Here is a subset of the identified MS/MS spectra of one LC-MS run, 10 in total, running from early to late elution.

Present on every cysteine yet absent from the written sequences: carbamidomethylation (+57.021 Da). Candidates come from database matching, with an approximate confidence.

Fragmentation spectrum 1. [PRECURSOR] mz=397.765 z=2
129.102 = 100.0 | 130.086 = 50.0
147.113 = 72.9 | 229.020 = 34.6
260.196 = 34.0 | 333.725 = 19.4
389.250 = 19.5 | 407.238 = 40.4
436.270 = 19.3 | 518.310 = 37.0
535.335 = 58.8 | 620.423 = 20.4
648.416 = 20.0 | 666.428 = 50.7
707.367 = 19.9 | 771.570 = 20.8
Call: KGHIVIK (0.95)
Explained intensity: 85%
Identified fragments:
129.102,y1-H2O
130.086,y1-NH3
147.113,y1
260.196,y2
389.250,precursor-NH3++
407.238,int. GHIV
436.270,b4
518.310,b5-NH3
535.335,b5
620.423,a6
648.416,b6
666.428,y6

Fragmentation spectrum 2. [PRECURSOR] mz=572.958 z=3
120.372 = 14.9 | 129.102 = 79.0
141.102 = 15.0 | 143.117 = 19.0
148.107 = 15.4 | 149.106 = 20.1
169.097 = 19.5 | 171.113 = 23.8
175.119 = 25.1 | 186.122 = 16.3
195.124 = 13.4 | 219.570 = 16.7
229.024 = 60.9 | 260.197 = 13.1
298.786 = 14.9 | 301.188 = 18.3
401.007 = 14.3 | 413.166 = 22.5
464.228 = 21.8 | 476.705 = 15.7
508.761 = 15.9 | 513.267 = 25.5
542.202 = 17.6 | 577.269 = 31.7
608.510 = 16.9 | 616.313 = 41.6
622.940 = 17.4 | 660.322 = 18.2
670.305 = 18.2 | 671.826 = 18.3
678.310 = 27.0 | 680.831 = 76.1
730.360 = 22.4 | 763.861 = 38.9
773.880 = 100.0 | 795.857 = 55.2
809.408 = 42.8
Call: VASVESQGQEISGNRR (0.90)
Explained intensity: 37%
Identified fragments:
143.117,a2
171.113,b2
175.119,y1
508.761,y9++
616.313,y11++
671.826,y12-H2O++
680.831,y12++
730.360,y13++
773.880,y14++
809.408,y15++

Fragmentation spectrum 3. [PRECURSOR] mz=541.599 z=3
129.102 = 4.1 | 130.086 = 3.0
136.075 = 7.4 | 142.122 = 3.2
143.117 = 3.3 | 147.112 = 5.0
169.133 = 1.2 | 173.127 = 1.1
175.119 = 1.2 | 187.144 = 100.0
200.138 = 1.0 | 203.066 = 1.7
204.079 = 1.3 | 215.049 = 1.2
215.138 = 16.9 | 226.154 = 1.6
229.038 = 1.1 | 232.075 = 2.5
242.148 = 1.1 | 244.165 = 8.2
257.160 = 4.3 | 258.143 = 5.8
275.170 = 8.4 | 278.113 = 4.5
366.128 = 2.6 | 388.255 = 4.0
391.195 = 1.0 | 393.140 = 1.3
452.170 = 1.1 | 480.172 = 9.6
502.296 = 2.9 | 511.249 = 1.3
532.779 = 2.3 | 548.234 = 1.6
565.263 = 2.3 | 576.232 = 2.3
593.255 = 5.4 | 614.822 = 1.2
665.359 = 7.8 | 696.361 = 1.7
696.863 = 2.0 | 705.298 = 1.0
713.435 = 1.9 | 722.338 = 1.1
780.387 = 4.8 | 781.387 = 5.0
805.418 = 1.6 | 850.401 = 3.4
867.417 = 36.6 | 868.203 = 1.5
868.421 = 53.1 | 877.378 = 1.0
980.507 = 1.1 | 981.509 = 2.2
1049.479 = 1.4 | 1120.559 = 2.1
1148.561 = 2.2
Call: ACYERGEEVSVVPK (0.90)
Explained intensity: 11%
Identified fragments:
129.102,y1-H2O
130.086,y1-NH3
136.075,immonium Y
147.112,y1
204.079,a2
226.154,y2-H2O
232.075,b2
244.165,y2
614.822,y11++
696.361,y12++
696.863,y12++ 13C

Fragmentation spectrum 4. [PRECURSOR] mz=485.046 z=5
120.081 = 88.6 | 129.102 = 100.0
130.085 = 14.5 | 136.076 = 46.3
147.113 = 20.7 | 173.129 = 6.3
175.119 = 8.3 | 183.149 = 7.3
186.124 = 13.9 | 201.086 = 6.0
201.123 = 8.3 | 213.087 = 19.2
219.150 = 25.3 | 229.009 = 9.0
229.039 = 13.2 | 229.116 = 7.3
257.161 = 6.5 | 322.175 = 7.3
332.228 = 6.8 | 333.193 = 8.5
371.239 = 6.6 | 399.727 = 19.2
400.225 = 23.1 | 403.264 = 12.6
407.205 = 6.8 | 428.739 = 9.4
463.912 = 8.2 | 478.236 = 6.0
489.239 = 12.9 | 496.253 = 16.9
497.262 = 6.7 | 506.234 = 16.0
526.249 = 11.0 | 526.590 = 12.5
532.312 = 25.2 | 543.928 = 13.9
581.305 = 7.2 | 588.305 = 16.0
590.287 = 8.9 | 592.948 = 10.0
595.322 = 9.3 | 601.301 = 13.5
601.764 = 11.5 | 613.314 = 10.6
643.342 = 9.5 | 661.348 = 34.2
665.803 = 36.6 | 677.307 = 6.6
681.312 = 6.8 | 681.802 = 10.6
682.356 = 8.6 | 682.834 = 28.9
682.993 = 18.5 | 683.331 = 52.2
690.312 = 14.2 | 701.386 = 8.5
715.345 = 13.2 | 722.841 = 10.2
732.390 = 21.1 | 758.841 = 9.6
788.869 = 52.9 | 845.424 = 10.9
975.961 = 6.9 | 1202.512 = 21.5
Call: FVKPGAENSRDYPDLAEEAGKK (0.90)
Explained intensity: 56%
Identified fragments:
120.081,immonium F
129.102,y1-H2O
130.085,y1-NH3
136.076,immonium Y
147.113,y1
186.124,int. GK
201.086,int. AE
201.123,int. DL-CO
213.087,int. PD
219.150,a2
229.116,int. DL
257.161,int. AGK
322.175,y6-H2O++
332.228,y3
403.264,y4
526.249,b14+++
532.312,y5
601.301,b11++
643.342,y6-H2O
661.348,y6
682.834,b12++
682.993,y19+++
722.841,b13-NH3++
732.390,y7
788.869,b14++
845.424,b15++

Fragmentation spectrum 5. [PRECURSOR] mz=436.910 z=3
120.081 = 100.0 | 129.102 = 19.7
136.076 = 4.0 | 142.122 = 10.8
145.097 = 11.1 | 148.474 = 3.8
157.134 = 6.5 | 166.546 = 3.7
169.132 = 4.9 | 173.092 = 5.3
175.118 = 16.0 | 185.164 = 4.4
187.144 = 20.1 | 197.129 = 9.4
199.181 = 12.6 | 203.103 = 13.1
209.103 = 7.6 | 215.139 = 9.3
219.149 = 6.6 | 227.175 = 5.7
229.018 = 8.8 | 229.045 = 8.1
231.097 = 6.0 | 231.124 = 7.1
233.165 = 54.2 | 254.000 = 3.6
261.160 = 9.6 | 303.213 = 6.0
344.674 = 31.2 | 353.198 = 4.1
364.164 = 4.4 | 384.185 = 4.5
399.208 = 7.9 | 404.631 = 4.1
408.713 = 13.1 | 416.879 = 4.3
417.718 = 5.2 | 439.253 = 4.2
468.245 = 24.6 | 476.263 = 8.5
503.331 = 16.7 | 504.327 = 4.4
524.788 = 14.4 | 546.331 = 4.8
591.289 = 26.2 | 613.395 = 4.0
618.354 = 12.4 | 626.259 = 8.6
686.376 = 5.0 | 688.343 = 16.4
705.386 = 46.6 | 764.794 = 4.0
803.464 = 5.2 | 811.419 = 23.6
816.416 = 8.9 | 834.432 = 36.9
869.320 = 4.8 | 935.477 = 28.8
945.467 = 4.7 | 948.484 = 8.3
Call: FILTESDTVKR (0.99)
Explained intensity: 61%
Identified fragments:
120.081,immonium F
175.118,y1
187.144,int. LT-CO
197.129,int. LT-H2O
199.181,int. IL-CO
203.103,int. TE-CO
215.139,int. LT
227.175,int. IL
231.097,int. TE
233.165,a2
261.160,b2
303.213,y2
353.198,y6++
408.713,y7-H2O++
417.718,y7++
468.245,y8++
503.331,y4
524.788,y9++
618.354,y5
705.386,y6
816.416,y7-H2O
834.432,y7
935.477,y8

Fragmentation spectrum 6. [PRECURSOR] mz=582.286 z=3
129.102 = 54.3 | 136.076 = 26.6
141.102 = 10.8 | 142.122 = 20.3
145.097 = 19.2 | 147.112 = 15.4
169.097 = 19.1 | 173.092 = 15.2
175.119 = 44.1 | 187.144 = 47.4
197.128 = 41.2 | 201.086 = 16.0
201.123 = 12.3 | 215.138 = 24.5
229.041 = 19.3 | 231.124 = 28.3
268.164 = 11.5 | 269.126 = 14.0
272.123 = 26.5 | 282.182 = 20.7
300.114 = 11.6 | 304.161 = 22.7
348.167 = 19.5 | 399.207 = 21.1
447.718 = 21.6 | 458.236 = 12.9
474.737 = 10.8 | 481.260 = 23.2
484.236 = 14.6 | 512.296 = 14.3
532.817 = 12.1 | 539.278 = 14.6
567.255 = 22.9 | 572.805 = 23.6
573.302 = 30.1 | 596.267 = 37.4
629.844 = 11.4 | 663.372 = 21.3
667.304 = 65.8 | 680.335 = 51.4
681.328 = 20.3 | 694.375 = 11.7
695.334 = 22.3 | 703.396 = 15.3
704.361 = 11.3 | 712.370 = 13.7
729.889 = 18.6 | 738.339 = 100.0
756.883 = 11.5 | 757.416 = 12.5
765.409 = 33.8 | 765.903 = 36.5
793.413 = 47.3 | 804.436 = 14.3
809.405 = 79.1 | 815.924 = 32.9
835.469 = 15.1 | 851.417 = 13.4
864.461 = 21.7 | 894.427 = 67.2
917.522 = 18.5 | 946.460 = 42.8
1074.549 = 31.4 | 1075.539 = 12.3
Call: KHEAIEADIAAYEER (0.90)
Explained intensity: 24%
Identified fragments:
136.076,immonium Y
175.119,y1
304.161,y2
447.718,b8++
596.267,y4
667.304,y5
738.339,y6
851.417,y7
894.427,b8

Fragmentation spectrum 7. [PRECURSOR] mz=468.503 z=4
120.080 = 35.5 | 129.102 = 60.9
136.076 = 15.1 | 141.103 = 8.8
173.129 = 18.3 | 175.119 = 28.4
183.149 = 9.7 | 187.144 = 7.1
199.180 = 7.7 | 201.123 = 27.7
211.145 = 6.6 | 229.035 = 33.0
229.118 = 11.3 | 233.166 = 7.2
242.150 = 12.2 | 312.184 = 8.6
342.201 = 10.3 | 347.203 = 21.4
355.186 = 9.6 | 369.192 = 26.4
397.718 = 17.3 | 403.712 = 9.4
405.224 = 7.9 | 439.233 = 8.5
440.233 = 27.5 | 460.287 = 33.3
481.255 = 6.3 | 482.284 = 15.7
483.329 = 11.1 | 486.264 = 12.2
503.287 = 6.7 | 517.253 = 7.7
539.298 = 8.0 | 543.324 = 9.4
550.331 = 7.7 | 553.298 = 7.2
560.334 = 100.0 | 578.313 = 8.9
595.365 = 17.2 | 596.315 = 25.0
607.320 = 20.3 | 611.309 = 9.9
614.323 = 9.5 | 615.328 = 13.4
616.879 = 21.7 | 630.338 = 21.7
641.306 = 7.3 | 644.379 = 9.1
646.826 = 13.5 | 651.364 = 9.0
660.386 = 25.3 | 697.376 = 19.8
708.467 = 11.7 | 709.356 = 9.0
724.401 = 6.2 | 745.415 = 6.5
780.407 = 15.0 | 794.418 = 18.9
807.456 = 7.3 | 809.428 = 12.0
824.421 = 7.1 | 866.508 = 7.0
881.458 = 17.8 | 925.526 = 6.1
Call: APVHFVEPLSPTGVAGHR (0.99)
Explained intensity: 28%
Identified fragments:
120.080,immonium F
141.103,a2
175.119,y1
369.192,y3
397.718,y8++
405.224,b4
439.233,b8++
440.233,y4
481.255,int. PVHF
539.298,y5
553.298,int. PLSPTG
596.315,y6
651.364,b6
697.376,y7
780.407,b7
794.418,y8
881.458,y9
Probably mixed in: LKGAILTTM(+15.99)LATR/3 at m/z 468.94, with y3 347.203, y4 460.287, b5 483.329, y5 607.320

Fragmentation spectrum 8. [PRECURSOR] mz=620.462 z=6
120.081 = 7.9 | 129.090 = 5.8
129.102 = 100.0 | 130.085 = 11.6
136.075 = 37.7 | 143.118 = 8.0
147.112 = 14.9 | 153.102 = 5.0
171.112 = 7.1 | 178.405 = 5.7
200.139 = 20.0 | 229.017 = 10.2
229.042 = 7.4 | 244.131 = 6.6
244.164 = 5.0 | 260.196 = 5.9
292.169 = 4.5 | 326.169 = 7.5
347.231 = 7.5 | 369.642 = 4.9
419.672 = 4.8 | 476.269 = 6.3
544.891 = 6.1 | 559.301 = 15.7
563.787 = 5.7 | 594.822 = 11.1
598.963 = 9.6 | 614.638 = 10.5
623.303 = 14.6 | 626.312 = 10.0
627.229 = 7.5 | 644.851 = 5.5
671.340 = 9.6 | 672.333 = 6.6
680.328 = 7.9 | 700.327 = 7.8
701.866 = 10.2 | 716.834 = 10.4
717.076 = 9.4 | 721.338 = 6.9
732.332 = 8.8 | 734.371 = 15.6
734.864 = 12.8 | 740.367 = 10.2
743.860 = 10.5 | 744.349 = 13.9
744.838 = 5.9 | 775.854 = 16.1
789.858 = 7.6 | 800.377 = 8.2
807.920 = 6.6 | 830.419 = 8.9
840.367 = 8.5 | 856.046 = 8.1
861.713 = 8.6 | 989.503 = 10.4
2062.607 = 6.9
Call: VAKPDLVHQEAVDKEESYESSGEHESLTM(+15.99)ESLK (0.90)
Explained intensity: 55%
Identified fragments:
129.102,y1-H2O
130.085,y1-NH3
136.075,immonium Y
143.118,a2
147.112,y1
153.102,b2-H2O
171.112,b2
260.196,y2
326.169,int. PDL
347.231,y3
476.269,y4
559.301,b10++
594.822,b11++
623.303,y5
680.328,b18+++
701.866,b13++
732.332,y13++
744.349,precursor^5
775.854,y14++
800.377,b22+++
830.419,b15++
840.367,y15++
989.503,y9-CH4SO

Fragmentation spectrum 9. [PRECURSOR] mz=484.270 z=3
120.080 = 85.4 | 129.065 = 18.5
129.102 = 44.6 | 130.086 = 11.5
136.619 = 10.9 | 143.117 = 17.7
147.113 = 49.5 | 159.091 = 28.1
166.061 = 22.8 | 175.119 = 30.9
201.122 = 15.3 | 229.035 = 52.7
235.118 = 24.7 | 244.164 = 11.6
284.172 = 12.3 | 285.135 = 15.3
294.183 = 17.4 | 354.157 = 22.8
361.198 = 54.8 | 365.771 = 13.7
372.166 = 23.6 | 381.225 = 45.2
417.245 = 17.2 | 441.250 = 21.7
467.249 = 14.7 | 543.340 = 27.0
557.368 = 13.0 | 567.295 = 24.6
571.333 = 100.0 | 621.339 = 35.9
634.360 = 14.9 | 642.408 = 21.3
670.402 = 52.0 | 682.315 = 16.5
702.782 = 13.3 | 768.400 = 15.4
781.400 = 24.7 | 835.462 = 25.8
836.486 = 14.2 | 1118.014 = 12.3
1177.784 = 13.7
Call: RFGPLVVDWPHK (0.99)
Explained intensity: 52%
Identified fragments:
120.080,immonium F
129.102,y1-H2O
130.086,y1-NH3
147.113,y1
159.091,immonium W
235.118,int. PH
284.172,y2
361.198,b3
381.225,y3
543.340,a5
571.333,b5
642.408,a6
670.402,b6
781.400,y6

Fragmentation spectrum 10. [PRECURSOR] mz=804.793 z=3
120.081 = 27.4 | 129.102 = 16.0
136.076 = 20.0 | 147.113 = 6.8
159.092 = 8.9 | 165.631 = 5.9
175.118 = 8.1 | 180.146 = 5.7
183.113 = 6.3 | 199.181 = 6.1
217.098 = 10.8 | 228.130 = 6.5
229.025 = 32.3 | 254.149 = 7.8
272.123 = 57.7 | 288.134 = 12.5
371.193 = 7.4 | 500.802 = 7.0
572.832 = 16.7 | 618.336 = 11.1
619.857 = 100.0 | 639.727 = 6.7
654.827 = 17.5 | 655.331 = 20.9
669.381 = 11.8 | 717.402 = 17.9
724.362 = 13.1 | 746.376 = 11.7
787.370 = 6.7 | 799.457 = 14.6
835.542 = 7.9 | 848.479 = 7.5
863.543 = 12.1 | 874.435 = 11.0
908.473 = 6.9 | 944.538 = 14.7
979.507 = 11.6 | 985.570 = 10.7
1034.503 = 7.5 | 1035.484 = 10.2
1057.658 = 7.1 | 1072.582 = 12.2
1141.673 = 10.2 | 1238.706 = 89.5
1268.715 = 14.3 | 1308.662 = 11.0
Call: LGNVRPLLHGSPVQNIVGILCR (0.90)
Explained intensity: 19%
Identified fragments:
175.118,y1
500.802,b9++
572.832,b11++
618.336,y5
669.381,y12-H2O++
717.402,y6
835.542,a8
848.479,b16++
863.543,b8
944.538,y8
1072.582,y9
1268.715,y11

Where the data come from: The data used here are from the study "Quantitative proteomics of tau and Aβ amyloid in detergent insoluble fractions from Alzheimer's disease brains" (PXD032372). The origin of the sample is Homo sapiens. Experimental condition: material: frontal cortex; clinical group: Alzheimer's disease. The peptides come from proteins digested with trypsin. MS/MS on Orbitrap Eclipse, fragmentation by HCD.